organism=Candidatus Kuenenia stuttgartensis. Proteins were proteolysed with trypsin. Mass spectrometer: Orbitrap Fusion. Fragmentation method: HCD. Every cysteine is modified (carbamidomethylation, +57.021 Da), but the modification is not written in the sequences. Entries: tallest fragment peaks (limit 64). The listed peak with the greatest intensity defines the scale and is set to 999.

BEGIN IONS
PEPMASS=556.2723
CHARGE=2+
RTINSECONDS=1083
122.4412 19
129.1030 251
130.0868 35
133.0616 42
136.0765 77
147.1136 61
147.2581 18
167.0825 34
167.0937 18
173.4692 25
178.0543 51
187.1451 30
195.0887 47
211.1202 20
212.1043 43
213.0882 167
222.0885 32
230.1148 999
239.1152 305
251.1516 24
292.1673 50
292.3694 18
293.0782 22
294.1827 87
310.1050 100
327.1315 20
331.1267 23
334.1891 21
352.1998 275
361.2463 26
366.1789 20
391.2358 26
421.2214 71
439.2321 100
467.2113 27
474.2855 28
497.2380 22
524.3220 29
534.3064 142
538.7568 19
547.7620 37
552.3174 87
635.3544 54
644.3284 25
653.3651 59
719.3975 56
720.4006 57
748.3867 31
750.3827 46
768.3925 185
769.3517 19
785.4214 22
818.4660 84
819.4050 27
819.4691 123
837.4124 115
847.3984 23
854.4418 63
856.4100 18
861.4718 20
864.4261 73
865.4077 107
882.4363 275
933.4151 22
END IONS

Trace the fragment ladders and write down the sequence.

With a charge of 2+, the precursor at m/z 556.2723 amounts to 1110.530 Da as a neutral molecule.

b fragments, read from the N-terminus, starting with one proton (1.007):
b2 239.1152: +238.1079 = a gap, perhaps H + T
b3 352.1998: +113.0846 = L/I
b4 439.2321: +87.0323 = S
b5 552.3174: +113.0853 = L/I
b6 653.3651: +101.0477 = T
b7 768.3925: +115.0274 = D
b8 882.4363: +114.0438 = N
Spacing between the final b ion and MH+ minus water: 211.09 = a gap, perhaps N + P

Result: [238.1079]LSLTDN[211.09], incomplete where a mass is shown. Leu and Ile weigh the same, so both are written L.

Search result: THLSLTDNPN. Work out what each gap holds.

238.1079: TH, 238.107 by calculation
211.09: PN, 211.096 by calculation
Peptide mass: 1110.531 Da (calculated).

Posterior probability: 99%
Fragment assignments: y1 at 133.0616, a2 at 211.1202, y2-H2O at 212.1043, y2-NH3 at 213.0882, y2 at 230.1148, b2 at 239.1152, int HL at 251.1516, y3-NH3 at 327.1315, int TDN at 331.1267, b3-H2O at 334.1891, b3 at 352.1998, b4-H2O at 421.2214, b4 at 439.2321, y9-NH3++ at 497.2380, a5 at 524.3220, b5-H2O at 534.3064, parent-NH3++ at 547.7620, b5 at 552.3174, b6-H2O at 635.3544, b6 at 653.3651, b7-H2O at 750.3827, b7 at 768.3925, a8 at 854.4418, y8-NH3 at 856.4100, b8-H2O at 864.4261, b8-NH3 at 865.4077, b8 at 882.4363